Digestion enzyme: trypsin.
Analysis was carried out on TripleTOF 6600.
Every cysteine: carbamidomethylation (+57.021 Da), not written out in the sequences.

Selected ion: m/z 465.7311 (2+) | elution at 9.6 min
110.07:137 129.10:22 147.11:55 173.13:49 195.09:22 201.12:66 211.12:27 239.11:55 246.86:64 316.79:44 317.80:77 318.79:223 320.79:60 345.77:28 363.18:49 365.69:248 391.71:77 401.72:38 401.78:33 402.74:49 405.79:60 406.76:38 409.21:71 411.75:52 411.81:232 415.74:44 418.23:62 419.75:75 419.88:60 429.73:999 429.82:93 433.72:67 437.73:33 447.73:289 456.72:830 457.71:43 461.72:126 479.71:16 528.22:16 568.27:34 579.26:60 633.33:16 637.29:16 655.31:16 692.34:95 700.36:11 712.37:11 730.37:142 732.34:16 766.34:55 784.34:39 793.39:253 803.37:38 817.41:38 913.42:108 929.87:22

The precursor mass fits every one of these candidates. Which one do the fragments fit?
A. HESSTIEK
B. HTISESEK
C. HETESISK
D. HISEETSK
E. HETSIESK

B, sequence HTISESEK. b and y ions matched to peaks: 4 for A, 9 for B, 3 for C, 3 for D and 5 for E.

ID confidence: 0.99
Marked peaks: y1+ +K = 147.11, y3+ +SE = 363.18, y5+ +SE = 579.26, y6+ +I = 692.34, y7+ +T = 793.39, b2+ +HT = 239.11, b5+ +ISE = 568.27, b6+ +S = 655.31, b7+ +E = 784.34, y1-H2O+ = 129.10, b6-H2O+ = 637.29, b7-H2O+ = 766.34, a2+ = 211.12, prec-H2O++ = 456.72, imm. H = 110.07